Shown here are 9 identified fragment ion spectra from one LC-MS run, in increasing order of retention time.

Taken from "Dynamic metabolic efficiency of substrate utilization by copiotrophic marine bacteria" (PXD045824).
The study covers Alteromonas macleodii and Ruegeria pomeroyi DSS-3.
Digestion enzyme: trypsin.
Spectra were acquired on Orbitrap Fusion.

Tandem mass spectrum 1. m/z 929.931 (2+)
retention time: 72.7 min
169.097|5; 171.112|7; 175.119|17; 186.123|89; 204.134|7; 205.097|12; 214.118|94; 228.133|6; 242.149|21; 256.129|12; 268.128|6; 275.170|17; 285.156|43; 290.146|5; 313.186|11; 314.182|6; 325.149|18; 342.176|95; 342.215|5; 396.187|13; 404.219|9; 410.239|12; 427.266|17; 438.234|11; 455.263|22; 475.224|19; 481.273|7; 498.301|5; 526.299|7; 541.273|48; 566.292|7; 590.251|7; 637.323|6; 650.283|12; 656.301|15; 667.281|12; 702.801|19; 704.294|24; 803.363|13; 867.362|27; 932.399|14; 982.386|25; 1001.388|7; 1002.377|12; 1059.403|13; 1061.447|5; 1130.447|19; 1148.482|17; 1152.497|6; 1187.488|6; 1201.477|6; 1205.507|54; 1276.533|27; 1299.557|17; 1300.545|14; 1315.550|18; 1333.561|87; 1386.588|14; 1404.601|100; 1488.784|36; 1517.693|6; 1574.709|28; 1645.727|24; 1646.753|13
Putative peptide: NVAGIAGAGSEEFDHEAGK
Conf.: near certain
Ion assignments:
169.097|5 (?); 171.112|7 (int(VA)); 175.119|17 (?); 186.123|89 (a_2); 204.134|7 (y_2); 205.097|12 (?); 214.118|94 (b_2); 228.133|6 (int(VAG)); 242.149|21 (int(AGI)); 256.129|12 (?); 268.128|6 (b_3-NH3); 275.170|17 (y_3); 285.156|43 (b_3); 290.146|5 (?); 313.186|11 (int(AGIA)); 314.182|6 (a_4); 325.149|18 (b_4-NH3); 342.176|95 (b_4); 342.215|5 (?); 396.187|13 (?); 404.219|9 (y_4); 410.239|12 (?); 427.266|17 (a_5); 438.234|11 (b_5-NH3); 455.263|22 (b_5); 475.224|19 (?); 481.273|7 (?); 498.301|5 (a_6); 526.299|7 (b_6); 541.273|48 (y_5); 566.292|7 (b_7-NH3); 590.251|7 (?); 637.323|6 (b_8-NH3); 650.283|12 (?); 656.301|15 (y_6); 667.281|12 (y_13 2+); 702.801|19 (y_14 2+); 704.294|24 (?); 803.363|13 (y_7); 867.362|27 (?); 932.399|14 (y_8); 982.386|25 (?); 1001.388|7 (?); 1002.377|12 (?); 1059.403|13 (?); 1061.447|5 (y_9); 1130.447|19 (?); 1148.482|17 (y_10); 1152.497|6 (?); 1187.488|6 (y_11-H2O); 1201.477|6 (?); 1205.507|54 (y_11); 1276.533|27 (y_12); 1299.557|17 (?); 1300.545|14 (?); 1315.550|18 (y_13-H2O); 1333.561|87 (y_13); 1386.588|14 (y_14-H2O); 1404.601|100 (y_14); 1488.784|36 (?); 1517.693|6 (y_15); 1574.709|28 (y_16); 1645.727|24 (y_17); 1646.753|13 (?)

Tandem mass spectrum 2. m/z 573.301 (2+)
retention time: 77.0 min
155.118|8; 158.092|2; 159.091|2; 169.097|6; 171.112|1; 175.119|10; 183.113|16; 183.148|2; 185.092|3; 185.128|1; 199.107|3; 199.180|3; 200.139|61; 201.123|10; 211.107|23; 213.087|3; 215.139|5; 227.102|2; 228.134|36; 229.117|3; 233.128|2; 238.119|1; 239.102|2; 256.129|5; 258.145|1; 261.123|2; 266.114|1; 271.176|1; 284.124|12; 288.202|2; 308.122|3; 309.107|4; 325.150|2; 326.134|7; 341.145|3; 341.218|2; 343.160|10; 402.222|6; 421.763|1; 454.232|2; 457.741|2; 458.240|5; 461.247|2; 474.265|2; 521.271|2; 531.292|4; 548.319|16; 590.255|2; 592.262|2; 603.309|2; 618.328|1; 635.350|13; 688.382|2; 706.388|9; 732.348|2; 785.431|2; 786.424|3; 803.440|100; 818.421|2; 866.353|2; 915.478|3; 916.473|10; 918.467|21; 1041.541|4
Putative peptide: NLDPASPYLR
Conf.: near certain
Ion assignments:
155.118|8 (?); 158.092|2 (y_1-NH3); 159.091|2 (?); 169.097|6 (int(PA)); 171.112|1 (?); 175.119|10 (y_1); 183.113|16 (?); 183.148|2 (?); 185.092|3 (int(SP)); 185.128|1 (?); 199.107|3 (?); 199.180|3 (?); 200.139|61 (a_2); 201.123|10 (int(LD-CO)); 211.107|23 (b_2-NH3); 213.087|3 (int(DP)); 215.139|5 (?); 227.102|2 (?); 228.134|36 (b_2); 229.117|3 (int(LD)); 233.128|2 (int(PY-CO)); 238.119|1 (int(PAS-H2O)); 239.102|2 (?); 256.129|5 (int(PAS)); 258.145|1 (?); 261.123|2 (int(PY)); 266.114|1 (?); 271.176|1 (y_2-NH3); 284.124|12 (int(DPA)); 288.202|2 (y_2); 308.122|3 (?); 309.107|4 (?); 325.150|2 (b_3-H2O); 326.134|7 (b_3-NH3); 341.145|3 (?); 341.218|2 (?); 343.160|10 (b_3); 402.222|6 (y_7 2+); 421.763|1 (?); 454.232|2 (?); 457.741|2 (?); 458.240|5 (?); 461.247|2 (?); 474.265|2 (?); 521.271|2 (?); 531.292|4 (y_4-NH3); 548.319|16 (y_4); 590.255|2 (?); 592.262|2 (?); 603.309|2 (?); 618.328|1 (y_5-NH3); 635.350|13 (y_5); 688.382|2 (y_6-H2O); 706.388|9 (y_6); 732.348|2 (?); 785.431|2 (y_7-H2O); 786.424|3 (?); 803.440|100 (y_7); 818.421|2 (?); 866.353|2 (?); 915.478|3 (?); 916.473|10 (?); 918.467|21 (y_8); 1041.541|4 (?)

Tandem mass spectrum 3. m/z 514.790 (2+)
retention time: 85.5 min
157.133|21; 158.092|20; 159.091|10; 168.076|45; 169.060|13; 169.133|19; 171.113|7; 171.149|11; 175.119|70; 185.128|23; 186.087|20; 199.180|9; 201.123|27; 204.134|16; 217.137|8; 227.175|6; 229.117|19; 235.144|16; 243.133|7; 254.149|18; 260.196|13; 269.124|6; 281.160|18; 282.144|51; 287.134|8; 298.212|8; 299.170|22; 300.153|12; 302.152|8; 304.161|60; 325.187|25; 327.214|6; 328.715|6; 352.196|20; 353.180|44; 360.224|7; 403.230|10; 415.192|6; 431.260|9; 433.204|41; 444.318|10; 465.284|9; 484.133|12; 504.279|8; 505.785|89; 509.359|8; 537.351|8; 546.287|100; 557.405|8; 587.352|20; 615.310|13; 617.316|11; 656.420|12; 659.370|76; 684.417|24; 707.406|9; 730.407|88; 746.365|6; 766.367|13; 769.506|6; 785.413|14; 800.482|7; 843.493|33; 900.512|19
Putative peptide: QGLALLEER
Conf.: near certain
Ion assignments:
157.133|21 (int(LA-CO)); 158.092|20 (a_2); 159.091|10 (?); 168.076|45 (b_2-H2O); 169.060|13 (b_2-NH3); 169.133|19 (?); 171.113|7 (?); 171.149|11 (?); 175.119|70 (y_1); 185.128|23 (int(LA)); 186.087|20 (b_2); 199.180|9 (int(LL-CO)); 201.123|27 (?); 204.134|16 (?); 217.137|8 (?); 227.175|6 (int(LL)); 229.117|19 (?); 235.144|16 (?); 243.133|7 (int(LE)); 254.149|18 (?); 260.196|13 (?); 269.124|6 (?); 281.160|18 (b_3-H2O); 282.144|51 (b_3-NH3); 287.134|8 (y_2-NH3); 298.212|8 (int(LAL)); 299.170|22 (b_3); 300.153|12 (?); 302.152|8 (?); 304.161|60 (y_2); 325.187|25 (?); 327.214|6 (?); 328.715|6 (?); 352.196|20 (b_4-H2O); 353.180|44 (b_4-NH3); 360.224|7 (?); 403.230|10 (?); 415.192|6 (y_3-H2O); 431.260|9 (?); 433.204|41 (y_3); 444.318|10 (?); 465.284|9 (b_5-H2O); 484.133|12 (?); 504.279|8 (?); 505.785|89 (p-H2O 2+); 509.359|8 (?); 537.351|8 (?); 546.287|100 (y_4); 557.405|8 (?); 587.352|20 (?); 615.310|13 (?); 617.316|11 (?); 656.420|12 (?); 659.370|76 (y_5); 684.417|24 (?); 707.406|9 (b_7-H2O); 730.407|88 (y_6); 746.365|6 (?); 766.367|13 (?); 769.506|6 (?); 785.413|14 (?); 800.482|7 (?); 843.493|33 (y_7); 900.512|19 (y_8)
Probably co-isolated: LGRPLFLEGEAGVGK (3+, m/z 514.96): b_2 171.11, y_2 204.13, b_3 327.21, y_4 360.22, y_5 431.26, b_5 537.35, b_6 684.42, y_8 746.37

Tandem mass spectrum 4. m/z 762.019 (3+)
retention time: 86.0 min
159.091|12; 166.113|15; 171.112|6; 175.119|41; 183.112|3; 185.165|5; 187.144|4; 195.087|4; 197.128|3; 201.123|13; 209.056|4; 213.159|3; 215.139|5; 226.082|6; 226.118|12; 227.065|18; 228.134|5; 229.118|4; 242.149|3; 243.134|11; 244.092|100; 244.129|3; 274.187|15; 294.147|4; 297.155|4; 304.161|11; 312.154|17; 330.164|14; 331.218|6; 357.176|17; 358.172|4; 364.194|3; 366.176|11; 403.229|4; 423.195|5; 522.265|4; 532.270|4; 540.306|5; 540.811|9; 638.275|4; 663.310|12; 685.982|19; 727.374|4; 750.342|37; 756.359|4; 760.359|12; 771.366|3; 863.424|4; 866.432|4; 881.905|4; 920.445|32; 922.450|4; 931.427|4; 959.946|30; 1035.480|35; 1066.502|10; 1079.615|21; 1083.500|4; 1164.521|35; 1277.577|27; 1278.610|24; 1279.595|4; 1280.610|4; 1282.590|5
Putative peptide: DLHGVQDGGWMTPYPSPDRR
Conf.: very likely
Ion assignments:
159.091|12 (Imm-W); 166.113|15 (y_2 2+); 171.112|6 (?); 175.119|41 (y_1); 183.112|3 (?); 185.165|5 (?); 187.144|4 (?); 195.087|4 (?); 197.128|3 (?); 201.123|13 (a_2); 209.056|4 (?); 213.159|3 (?); 215.139|5 (?); 226.082|6 (?); 226.118|12 (?); 227.065|18 (?); 228.134|5 (?); 229.118|4 (b_2); 242.149|3 (?); 243.134|11 (?); 244.092|100 (?); 244.129|3 (?); 274.187|15 (?); 294.147|4 (?); 297.155|4 (?); 304.161|11 (?); 312.154|17 (?); 330.164|14 (?); 331.218|6 (y_2); 357.176|17 (?); 358.172|4 (int(PYP)); 364.194|3 (y_6 2+); 366.176|11 (b_3); 403.229|4 (?); 423.195|5 (b_4); 522.265|4 (b_5); 532.270|4 (?); 540.306|5 (?); 540.811|9 (?); 638.275|4 (?); 663.310|12 (?); 685.982|19 (y_18 3+); 727.374|4 (y_6); 750.342|37 (?); 756.359|4 (p-NH3 3+); 760.359|12 (y_13 2+); 771.366|3 (?); 863.424|4 (?); 866.432|4 (?); 881.905|4 (y_15 2+); 920.445|32 (?); 922.450|4 (?); 931.427|4 (y_16 2+); 959.946|30 (y_17 2+); 1035.480|35 (?); 1066.502|10 (?); 1079.615|21 (?); 1083.500|4 (?); 1164.521|35 (?); 1277.577|27 (?); 1278.610|24 (?); 1279.595|4 (?); 1280.610|4 (?); 1282.590|5 (?)

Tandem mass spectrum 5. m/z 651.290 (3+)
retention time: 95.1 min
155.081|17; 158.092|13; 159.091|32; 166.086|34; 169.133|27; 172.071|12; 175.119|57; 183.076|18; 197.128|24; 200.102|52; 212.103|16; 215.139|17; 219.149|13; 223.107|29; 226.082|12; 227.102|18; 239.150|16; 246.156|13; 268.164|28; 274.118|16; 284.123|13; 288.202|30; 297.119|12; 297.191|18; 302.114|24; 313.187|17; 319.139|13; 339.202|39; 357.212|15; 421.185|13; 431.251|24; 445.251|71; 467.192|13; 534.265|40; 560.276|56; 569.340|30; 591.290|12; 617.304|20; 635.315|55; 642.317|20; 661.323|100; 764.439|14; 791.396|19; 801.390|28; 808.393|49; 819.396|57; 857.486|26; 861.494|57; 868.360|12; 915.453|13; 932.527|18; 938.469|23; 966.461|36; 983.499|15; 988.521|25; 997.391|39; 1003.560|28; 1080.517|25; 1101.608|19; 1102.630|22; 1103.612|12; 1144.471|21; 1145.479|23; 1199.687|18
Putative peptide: LGWSHGDDEFFTDAQAR
Conf.: near certain
Ion assignments:
155.081|17 (?); 158.092|13 (y_1-NH3); 159.091|32 (Imm-W); 166.086|34 (?); 169.133|27 (?); 172.071|12 (?); 175.119|57 (y_1); 183.076|18 (?); 197.128|24 (?); 200.102|52 (?); 212.103|16 (?); 215.139|17 (?); 219.149|13 (?); 223.107|29 (?); 226.082|12 (?); 227.102|18 (?); 239.150|16 (?); 246.156|13 (y_2); 268.164|28 (?); 274.118|16 (?); 284.123|13 (?); 288.202|30 (?); 297.119|12 (?); 297.191|18 (?); 302.114|24 (?); 313.187|17 (?); 319.139|13 (?); 339.202|39 (?); 357.212|15 (?); 421.185|13 (?); 431.251|24 (?); 445.251|71 (y_4); 467.192|13 (?); 534.265|40 (?); 560.276|56 (y_5); 569.340|30 (?); 591.290|12 (?); 617.304|20 (?); 635.315|55 (?); 642.317|20 (?); 661.323|100 (y_6); 764.439|14 (?); 791.396|19 (?); 801.390|28 (?); 808.393|49 (y_7); 819.396|57 (?); 857.486|26 (?); 861.494|57 (?); 868.360|12 (b_8); 915.453|13 (?); 932.527|18 (?); 938.469|23 (?); 966.461|36 (?); 983.499|15 (?); 988.521|25 (?); 997.391|39 (b_9); 1003.560|28 (?); 1080.517|25 (?); 1101.608|19 (?); 1102.630|22 (?); 1103.612|12 (?); 1144.471|21 (b_10); 1145.479|23 (b_10 iso1); 1199.687|18 (?)

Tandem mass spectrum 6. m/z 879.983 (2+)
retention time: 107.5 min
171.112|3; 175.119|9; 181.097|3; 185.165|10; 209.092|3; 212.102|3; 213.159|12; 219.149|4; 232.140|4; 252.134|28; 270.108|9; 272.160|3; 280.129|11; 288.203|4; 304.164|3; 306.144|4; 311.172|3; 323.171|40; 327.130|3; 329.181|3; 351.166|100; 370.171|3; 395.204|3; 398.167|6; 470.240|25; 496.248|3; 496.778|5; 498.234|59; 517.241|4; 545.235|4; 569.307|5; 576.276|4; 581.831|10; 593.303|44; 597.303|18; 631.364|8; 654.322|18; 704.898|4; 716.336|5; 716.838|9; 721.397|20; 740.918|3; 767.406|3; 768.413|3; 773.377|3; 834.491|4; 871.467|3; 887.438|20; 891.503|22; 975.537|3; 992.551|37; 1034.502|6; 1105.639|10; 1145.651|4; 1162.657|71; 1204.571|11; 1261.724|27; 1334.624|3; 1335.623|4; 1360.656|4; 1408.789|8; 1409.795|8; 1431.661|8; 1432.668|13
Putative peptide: (pyro)-QPAAFVGITGIKPTYGR
Conf.: near certain
Ion assignments:
171.112|3 (int(GI)); 175.119|9 (y_1); 181.097|3 (a_2); 185.165|10 (?); 209.092|3 (b_2); 212.102|3 (?); 213.159|12 (?); 219.149|4 (?); 232.140|4 (y_2); 252.134|28 (a_3); 270.108|9 (?); 272.160|3 (int(GIT)); 280.129|11 (b_3); 288.203|4 (?); 304.164|3 (int(FVG)); 306.144|4 (?); 311.172|3 (?); 323.171|40 (a_4); 327.130|3 (?); 329.181|3 (int(GITG)); 351.166|100 (b_4); 370.171|3 (?); 395.204|3 (y_3); 398.167|6 (?); 470.240|25 (a_5); 496.248|3 (y_4); 496.778|5 (y_9 2+); 498.234|59 (b_5); 517.241|4 (?); 545.235|4 (?); 569.307|5 (a_6); 576.276|4 (y_5-NH3); 581.831|10 (y_11 2+); 593.303|44 (y_5); 597.303|18 (b_6); 631.364|8 (y_12 2+); 654.322|18 (b_7); 704.898|4 (y_13 2+); 716.336|5 (?); 716.838|9 (?); 721.397|20 (y_6); 740.918|3 (?); 767.406|3 (b_8); 768.413|3 (?); 773.377|3 (?); 834.491|4 (?); 871.467|3 (p-NH3 2+); 887.438|20 (?); 891.503|22 (y_8); 975.537|3 (?); 992.551|37 (y_9); 1034.502|6 (?); 1105.639|10 (y_10); 1145.651|4 (?); 1162.657|71 (y_11); 1204.571|11 (?); 1261.724|27 (y_12); 1334.624|3 (?); 1335.623|4 (?); 1360.656|4 (?); 1408.789|8 (y_13); 1409.795|8 (y_13 iso1); 1431.661|8 (?); 1432.668|13 (?)

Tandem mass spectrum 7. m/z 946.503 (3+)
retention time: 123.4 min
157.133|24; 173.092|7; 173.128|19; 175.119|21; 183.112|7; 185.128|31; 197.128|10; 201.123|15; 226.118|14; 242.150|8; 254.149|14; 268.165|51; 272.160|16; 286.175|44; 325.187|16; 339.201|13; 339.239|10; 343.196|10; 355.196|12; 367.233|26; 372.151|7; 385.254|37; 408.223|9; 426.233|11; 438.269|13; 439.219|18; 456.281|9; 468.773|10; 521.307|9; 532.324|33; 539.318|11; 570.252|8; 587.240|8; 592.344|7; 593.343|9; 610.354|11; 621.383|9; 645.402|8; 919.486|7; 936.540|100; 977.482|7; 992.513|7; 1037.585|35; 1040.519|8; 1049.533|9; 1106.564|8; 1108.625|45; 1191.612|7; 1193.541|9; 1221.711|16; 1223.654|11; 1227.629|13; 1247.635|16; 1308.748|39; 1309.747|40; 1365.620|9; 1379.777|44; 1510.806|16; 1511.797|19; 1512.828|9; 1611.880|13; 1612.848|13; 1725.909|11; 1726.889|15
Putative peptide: ALTVATAINEQNTMASLATPGHIFPLR
Conf.: near certain
Ion assignments:
157.133|24 (a_2); 173.092|7 (int(AT)); 173.128|19 (int(TV-CO)); 175.119|21 (y_1); 183.112|7 (int(TV-H2O)); 185.128|31 (b_2); 197.128|10 (?); 201.123|15 (int(TV)); 226.118|14 (?); 242.150|8 (?); 254.149|14 (int(TVA-H2O)); 268.165|51 (b_3-H2O); 272.160|16 (int(TVA)); 286.175|44 (b_3); 325.187|16 (?); 339.201|13 (?); 339.239|10 (?); 343.196|10 (int(VATA)); 355.196|12 (?); 367.233|26 (b_4-H2O); 372.151|7 (int(NEQ)); 385.254|37 (y_3); 408.223|9 (?); 426.233|11 (?); 438.269|13 (b_5-H2O); 439.219|18 (?); 456.281|9 (b_5); 468.773|10 (y_8 2+); 521.307|9 (?); 532.324|33 (y_4); 539.318|11 (b_6-H2O); 570.252|8 (?); 587.240|8 (?); 592.344|7 (?); 593.343|9 (?); 610.354|11 (b_7-H2O); 621.383|9 (?); 645.402|8 (y_5); 919.486|7 (?); 936.540|100 (y_8); 977.482|7 (?); 992.513|7 (?); 1037.585|35 (y_9); 1040.519|8 (y_19-NH3 2+); 1049.533|9 (?); 1106.564|8 (?); 1108.625|45 (y_10); 1191.612|7 (y_22 2+); 1193.541|9 (?); 1221.711|16 (y_11); 1223.654|11 (?); 1227.629|13 (?); 1247.635|16 (?); 1308.748|39 (y_12); 1309.747|40 (y_12 iso1); 1365.620|9 (?); 1379.777|44 (y_13); 1510.806|16 (y_14); 1511.797|19 (y_14 iso1); 1512.828|9 (?); 1611.880|13 (?); 1612.848|13 (?); 1725.909|11 (y_16); 1726.889|15 (?)

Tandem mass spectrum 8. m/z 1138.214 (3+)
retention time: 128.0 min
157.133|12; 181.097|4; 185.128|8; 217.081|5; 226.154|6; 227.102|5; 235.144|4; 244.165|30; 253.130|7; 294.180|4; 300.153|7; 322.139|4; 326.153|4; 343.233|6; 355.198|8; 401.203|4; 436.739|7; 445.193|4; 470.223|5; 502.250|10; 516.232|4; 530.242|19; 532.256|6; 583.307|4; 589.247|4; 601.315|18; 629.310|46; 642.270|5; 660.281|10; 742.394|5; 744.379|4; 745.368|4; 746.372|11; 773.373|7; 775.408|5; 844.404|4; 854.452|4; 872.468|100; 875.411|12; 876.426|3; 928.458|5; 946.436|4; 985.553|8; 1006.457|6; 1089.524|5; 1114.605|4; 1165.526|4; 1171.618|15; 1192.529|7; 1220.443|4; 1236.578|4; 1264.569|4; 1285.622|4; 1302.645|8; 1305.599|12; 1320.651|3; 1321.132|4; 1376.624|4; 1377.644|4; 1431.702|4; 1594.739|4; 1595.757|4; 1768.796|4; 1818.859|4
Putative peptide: ALDTDSGIASYAAPEKDLYEMGEIPPMGFVPK
Conf.: near certain
Ion assignments:
157.133|12 (a_2); 181.097|4 (?); 185.128|8 (b_2); 217.081|5 (int(DT)); 226.154|6 (y_2-H2O); 227.102|5 (int(PE)); 235.144|4 (?); 244.165|30 (y_2); 253.130|7 (?); 294.180|4 (?); 300.153|7 (b_3); 322.139|4 (int(ASY)); 326.153|4 (int(PPM)); 343.233|6 (y_3); 355.198|8 (int(PEK)); 401.203|4 (b_4); 436.739|7 (y_8 2+); 445.193|4 (int(LDTD)); 470.223|5 (int(PEKD)); 502.250|10 (?); 516.232|4 (b_5); 530.242|19 (int(PPMGF)); 532.256|6 (int(PMGFV)); 583.307|4 (int(PEKDL)); 589.247|4 (?); 601.315|18 (?); 629.310|46 (int(PPMGFV)); 642.270|5 (b_7-H2O); 660.281|10 (b_7); 742.394|5 (?); 744.379|4 (?); 745.368|4 (a_8); 746.372|11 (int(PEKDLY)); 773.373|7 (b_8); 775.408|5 (y_7); 844.404|4 (b_9); 854.452|4 (?); 872.468|100 (y_8); 875.411|12 (?); 876.426|3 (?); 928.458|5 (?); 946.436|4 (?); 985.553|8 (y_9); 1006.457|6 (?); 1089.524|5 (?); 1114.605|4 (y_10); 1165.526|4 (b_12); 1171.618|15 (y_11); 1192.529|7 (?); 1220.443|4 (?); 1236.578|4 (b_13); 1264.569|4 (?); 1285.622|4 (y_12-NH3); 1302.645|8 (y_12); 1305.599|12 (?); 1320.651|3 (y_24 2+); 1321.132|4 (?); 1376.624|4 (?); 1377.644|4 (?); 1431.702|4 (y_13); 1594.739|4 (y_14); 1595.757|4 (?); 1768.796|4 (?); 1818.859|4 (b_18)

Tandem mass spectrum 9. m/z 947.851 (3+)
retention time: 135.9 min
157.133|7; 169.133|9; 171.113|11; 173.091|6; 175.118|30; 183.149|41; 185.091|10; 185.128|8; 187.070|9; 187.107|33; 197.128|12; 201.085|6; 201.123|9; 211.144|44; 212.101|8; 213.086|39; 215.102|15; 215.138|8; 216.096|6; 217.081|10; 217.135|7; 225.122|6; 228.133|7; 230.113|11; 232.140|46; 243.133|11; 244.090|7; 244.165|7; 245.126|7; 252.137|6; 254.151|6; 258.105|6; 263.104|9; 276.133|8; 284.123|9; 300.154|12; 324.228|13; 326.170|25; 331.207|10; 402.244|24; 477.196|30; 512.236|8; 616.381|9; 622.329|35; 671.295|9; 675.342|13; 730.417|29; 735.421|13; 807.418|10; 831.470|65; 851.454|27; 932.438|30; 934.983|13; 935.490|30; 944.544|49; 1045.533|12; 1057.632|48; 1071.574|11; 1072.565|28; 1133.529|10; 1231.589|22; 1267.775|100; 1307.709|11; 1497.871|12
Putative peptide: FAGATQVQELGEIETPILLTNTLAVGR
Conf.: near certain
Ion assignments:
157.133|7 (int(LA-CO)); 169.133|9 (?); 171.113|11 (int(LG)); 173.091|6 (int(AT)); 175.118|30 (y_1); 183.149|41 (int(PI-CO)); 185.091|10 (?); 185.128|8 (int(LA)); 187.070|9 (int(GE)); 187.107|33 (?); 197.128|12 (int(LT-H2O)); 201.085|6 (?); 201.123|9 (?); 211.144|44 (int(PI)); 212.101|8 (int(TQ-H2O)); 213.086|39 (?); 215.102|15 (?); 215.138|8 (int(LT)); 216.096|6 (int(TN)); 217.081|10 (?); 217.135|7 (?); 225.122|6 (int(EL-H2O)); 228.133|7 (int(QV)); 230.113|11 (int(TQ)); 232.140|46 (y_2); 243.133|11 (int(EL)); 244.090|7 (?); 244.165|7 (?); 245.126|7 (?); 252.137|6 (?); 254.151|6 (?); 258.105|6 (int(QE)); 263.104|9 (?); 276.133|8 (b_3); 284.123|9 (?); 300.154|12 (int(ELG)); 324.228|13 (int(PIL)); 326.170|25 (?); 331.207|10 (y_3); 402.244|24 (y_4); 477.196|30 (?); 512.236|8 (?); 616.381|9 (y_6); 622.329|35 (?); 671.295|9 (?); 675.342|13 (b_7); 730.417|29 (y_7); 735.421|13 (?); 807.418|10 (?); 831.470|65 (y_8); 851.454|27 (?); 932.438|30 (b_9); 934.983|13 (?); 935.490|30 (?); 944.544|49 (y_9); 1045.533|12 (b_10); 1057.632|48 (y_10); 1071.574|11 (?); 1072.565|28 (?); 1133.529|10 (?); 1231.589|22 (b_12); 1267.775|100 (y_12); 1307.709|11 (?); 1497.871|12 (y_14)